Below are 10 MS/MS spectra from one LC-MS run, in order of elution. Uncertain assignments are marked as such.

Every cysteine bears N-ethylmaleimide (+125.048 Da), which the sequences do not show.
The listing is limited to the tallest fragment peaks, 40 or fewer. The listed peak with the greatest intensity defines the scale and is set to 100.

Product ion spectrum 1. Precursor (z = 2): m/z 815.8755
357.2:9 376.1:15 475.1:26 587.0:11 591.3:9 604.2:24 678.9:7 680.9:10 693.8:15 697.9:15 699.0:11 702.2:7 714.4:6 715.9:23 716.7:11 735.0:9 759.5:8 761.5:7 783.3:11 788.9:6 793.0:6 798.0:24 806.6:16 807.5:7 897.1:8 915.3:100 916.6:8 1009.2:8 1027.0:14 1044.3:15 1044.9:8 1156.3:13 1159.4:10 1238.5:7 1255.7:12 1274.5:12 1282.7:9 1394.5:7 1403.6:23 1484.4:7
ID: LNEN(+0.98)DEPTLEVNDK
P(correct): 0.98
Other possibilities: n/a
Theoretical neutral mass: 1629.7370 Da
Stretches of unproven order: P7-L9, N12-D13
Assigned peaks: 376.1 [y3]; 475.1 [y4]; 604.2 [y5]; 915.3 [y8]; 1044.3 [y9]; 1159.4 [y10]; 1274.5 [y11]; 1403.6 [y12]; 702.2 [y12++]; 759.5 [y13++]; 357.2 [b3]; 587.0 [b5]; 715.9 [b6]; 1156.3 [b10]; 1484.4 [b13]; 697.9 [b6-H2O]; 897.1 [b8-NH3]; 1009.2 [b9-H2O]; 1238.5 [b11-NH3]; 806.6 [parent-H2O++]; 716.7 [b6 iso1]

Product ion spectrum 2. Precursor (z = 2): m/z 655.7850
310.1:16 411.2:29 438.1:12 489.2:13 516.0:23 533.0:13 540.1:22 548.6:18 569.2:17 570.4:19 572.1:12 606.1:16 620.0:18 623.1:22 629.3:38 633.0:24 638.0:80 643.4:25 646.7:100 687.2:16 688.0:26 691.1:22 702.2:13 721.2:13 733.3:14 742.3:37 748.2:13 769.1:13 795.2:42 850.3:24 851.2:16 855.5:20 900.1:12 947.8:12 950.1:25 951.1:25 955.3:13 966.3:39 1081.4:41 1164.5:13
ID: DNDDYYLTYK via the M+1 peak
P(correct): 0.45
Other possibilities: n/a
Assigned peaks: 310.1 [y2]; 411.2 [y3]; 687.2 [y5]; 850.3 [y6]; 623.1 [b5]; 606.1 [b5-NH3]; 769.1 [b6-NH3]; 851.2 [y6 iso1]

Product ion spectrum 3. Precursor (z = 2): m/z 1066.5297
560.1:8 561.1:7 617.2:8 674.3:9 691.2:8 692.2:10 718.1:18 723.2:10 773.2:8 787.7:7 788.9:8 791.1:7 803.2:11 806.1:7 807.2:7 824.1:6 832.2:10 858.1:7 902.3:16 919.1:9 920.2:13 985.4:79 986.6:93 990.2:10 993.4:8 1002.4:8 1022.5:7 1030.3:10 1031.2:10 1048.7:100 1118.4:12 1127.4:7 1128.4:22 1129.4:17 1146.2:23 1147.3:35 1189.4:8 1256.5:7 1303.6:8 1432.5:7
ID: SAQSGDTTQQAAPGTILEVEK via the M+1 peak
P(correct): 0.90
Other possibilities: QCGGTTRIISTTNGGQERK [0.05]
Theoretical neutral mass: 2130.0441 Da
Stretches of unproven order: Q3-T8, P13-I16, L17-K21
Assigned peaks (top candidate): 617.2 [y5]; 985.4 [y9]; 1127.4 [y11]; 692.2 [y13++]; 986.6 [y19++]; 1022.5 [y20++]; 1146.2 [b12]; 858.1 [b9-H2O]; 1128.4 [b12-H2O]; 1118.4 [a12]

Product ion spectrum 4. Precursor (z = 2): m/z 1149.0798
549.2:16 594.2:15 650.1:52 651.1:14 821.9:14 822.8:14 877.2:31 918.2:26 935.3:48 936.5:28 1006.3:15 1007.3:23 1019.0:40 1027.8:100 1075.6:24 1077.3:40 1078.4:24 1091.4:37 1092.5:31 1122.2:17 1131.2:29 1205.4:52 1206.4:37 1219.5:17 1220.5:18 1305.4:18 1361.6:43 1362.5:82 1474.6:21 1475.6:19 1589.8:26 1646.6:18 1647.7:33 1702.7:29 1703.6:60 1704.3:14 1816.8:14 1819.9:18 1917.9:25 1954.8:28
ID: LEHTINNLGVQTENLSAAESR via the M+1 peak
P(correct): 0.55
Other possibilities: LEHTINNLGVQTEN(+0.98)LSAAESR [0.15]; LEHTINNLGVQ(+0.98)TENLSAAESR [0.10]
Assigned peaks (top candidate): 1077.3 [y10]; 1205.4 [y11]; 1361.6 [y13]; 1474.6 [y14]; 1702.7 [y16]; 1027.8 [y19++]; 594.2 [b5]; 935.3 [b8]; 1091.4 [b10]; 1219.5 [b11]; 1816.8 [b17-H2O]; 918.2 [b8-NH3 or b17++]; 936.5 [b8 iso1]; 1078.4 [y10 iso1]; 1092.5 [b10 iso1]; 1206.4 [y11 iso1]; 1475.6 [y14 iso1]

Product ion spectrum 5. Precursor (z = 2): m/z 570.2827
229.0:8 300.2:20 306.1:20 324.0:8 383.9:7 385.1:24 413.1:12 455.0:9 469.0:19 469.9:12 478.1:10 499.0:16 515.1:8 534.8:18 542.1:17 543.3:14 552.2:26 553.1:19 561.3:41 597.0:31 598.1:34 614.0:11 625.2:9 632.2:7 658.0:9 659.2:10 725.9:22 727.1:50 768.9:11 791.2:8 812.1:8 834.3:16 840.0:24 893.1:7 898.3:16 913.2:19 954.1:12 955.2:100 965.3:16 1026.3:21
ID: IADLEQYMR via the M+1 peak
P(correct): 0.95
Other possibilities: n/a
Theoretical neutral mass: 1137.5488 Da
Stretches of unproven order: I1-A2, M8-R9
Assigned peaks: 306.1 [y2]; 469.0 [y3]; 597.0 [y4]; 954.1 [y7]; 300.2 [b3]; 413.1 [b4]; 542.1 [b5]; 385.1 [a4]

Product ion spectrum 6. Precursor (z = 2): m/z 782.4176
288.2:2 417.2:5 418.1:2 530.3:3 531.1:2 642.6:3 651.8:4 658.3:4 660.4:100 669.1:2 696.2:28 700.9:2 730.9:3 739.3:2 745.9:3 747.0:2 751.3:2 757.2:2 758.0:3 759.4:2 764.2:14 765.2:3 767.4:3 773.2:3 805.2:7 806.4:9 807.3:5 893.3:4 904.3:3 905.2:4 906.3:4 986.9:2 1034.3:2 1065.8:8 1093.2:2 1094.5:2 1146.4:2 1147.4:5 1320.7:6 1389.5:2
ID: TAAPESTVFQIEIR via the M+2 peak
P(correct): 0.60
Other possibilities: TAAPESTVFQ(+0.98)IEIR via the M+1 peak [0.30]
Assigned peaks (top candidate): 288.2 [y2]; 417.2 [y3]; 530.3 [y4]; 805.2 [y6]; 1389.5 [y12]; 730.9 [y13++]; 757.2 [b8]; 739.3 [b8-H2O]

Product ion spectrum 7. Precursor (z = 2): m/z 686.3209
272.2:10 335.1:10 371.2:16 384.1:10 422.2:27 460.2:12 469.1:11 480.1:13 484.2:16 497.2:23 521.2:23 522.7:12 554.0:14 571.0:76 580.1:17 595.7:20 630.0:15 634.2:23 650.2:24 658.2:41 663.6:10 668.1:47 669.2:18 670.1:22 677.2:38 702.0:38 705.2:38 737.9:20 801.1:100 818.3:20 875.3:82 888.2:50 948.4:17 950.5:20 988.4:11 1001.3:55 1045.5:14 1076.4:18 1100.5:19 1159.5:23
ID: DRDIAMVFQNY
P(correct): 0.98
Other possibilities: n/a
Theoretical neutral mass: 1370.6289 Da
Stretches of unproven order: D1-R2, D3-A5, V7-F8
Assigned peaks: 670.1 [y5]; 801.1 [y6]; 1100.5 [y9]; 702.0 [b6]; 948.4 [b8]; 1076.4 [b9]; 595.7 [b10++]; 554.0 [b5-NH3 or y4-NH3]; 571.0 [y4 or b5]; 677.2 [parent-H2O++]

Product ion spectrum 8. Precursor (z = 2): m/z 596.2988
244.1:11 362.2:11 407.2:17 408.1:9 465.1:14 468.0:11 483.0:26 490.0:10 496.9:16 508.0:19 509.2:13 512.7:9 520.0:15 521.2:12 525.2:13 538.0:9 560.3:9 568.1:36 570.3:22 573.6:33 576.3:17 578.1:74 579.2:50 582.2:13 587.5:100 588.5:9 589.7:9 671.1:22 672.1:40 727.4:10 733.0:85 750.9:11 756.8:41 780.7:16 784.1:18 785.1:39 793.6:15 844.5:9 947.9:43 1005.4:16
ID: WGYLYFVDK via the M+1 peak
P(correct): 0.95
Other possibilities: n/a
Theoretical neutral mass: 1189.5808 Da
Stretches of unproven order: W1-Y3, F6-K9
Assigned peaks: 508.0 [y4]; 671.1 [y5]; 784.1 [y6]; 407.2 [b3]; 520.0 [b4]; 244.1 [b2 or y2-H2O]; 587.5 [parent-NH3++]

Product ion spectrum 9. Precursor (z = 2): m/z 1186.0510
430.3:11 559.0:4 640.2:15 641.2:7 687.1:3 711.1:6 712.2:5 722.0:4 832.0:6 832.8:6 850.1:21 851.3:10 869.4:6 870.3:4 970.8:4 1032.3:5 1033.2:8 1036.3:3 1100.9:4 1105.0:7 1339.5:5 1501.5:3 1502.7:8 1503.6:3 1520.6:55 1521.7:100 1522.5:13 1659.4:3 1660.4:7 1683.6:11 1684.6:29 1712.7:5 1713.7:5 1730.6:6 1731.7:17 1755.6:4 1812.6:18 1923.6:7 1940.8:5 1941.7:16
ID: VAEMQGAYPDFEYGTAPLPEGK via the M+1 peak
P(correct): 0.99
Other possibilities: n/a
Theoretical neutral mass: 2369.0886 Da
Stretches of unproven order: V1-Q5, G6-A7, P9-E12, G14-T15, P17-L18, P19-K22
Assigned peaks: 430.3 [y4]; 640.2 [y6]; 711.1 [y7]; 869.4 [y9]; 1032.3 [y10]; 1520.6 [y14]; 1683.6 [y15]; 559.0 [b5]; 687.1 [b7]; 850.1 [b8]; 1501.5 [b13]; 1659.4 [b15]; 1730.6 [b16]; 1940.8 [b18]; 1502.7 [y14-H2O]; 1712.7 [b16-H2O]; 1923.6 [b18-NH3]; 641.2 [y6 iso1]; 870.3 [y9 iso1]

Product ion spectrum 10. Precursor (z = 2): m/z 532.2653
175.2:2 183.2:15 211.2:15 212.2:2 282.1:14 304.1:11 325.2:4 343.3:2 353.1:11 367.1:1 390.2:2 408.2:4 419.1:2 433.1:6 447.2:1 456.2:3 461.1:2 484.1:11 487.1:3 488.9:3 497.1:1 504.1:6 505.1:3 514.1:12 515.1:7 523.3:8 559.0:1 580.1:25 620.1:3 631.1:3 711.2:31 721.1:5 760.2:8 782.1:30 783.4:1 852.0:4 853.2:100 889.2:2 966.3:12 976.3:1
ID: PLAAMFEER
P(correct): 0.99
Other possibilities: n/a
Theoretical neutral mass: 1062.5168 Da
Stretches of unproven order: none
Assigned peaks: 175.2 [y1]; 304.1 [y2]; 433.1 [y3]; 580.1 [y4]; 711.2 [y5]; 782.1 [y6]; 853.2 [y7]; 966.3 [y8]; 211.2 [b2]; 282.1 [b3]; 353.1 [b4]; 484.1 [b5]; 631.1 [b6]; 760.2 [b7]; 889.2 [b8]; 183.2 [a2]; 325.2 [a4]; 456.2 [a5]; 523.3 [parent-H2O++]

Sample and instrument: Proteins were subjected to digestion with trypsin. The mass spectrometer used was Orbitrap Fusion Lumos, with CID as the fragmentation method. Fragment tolerance: 0.5 m/z.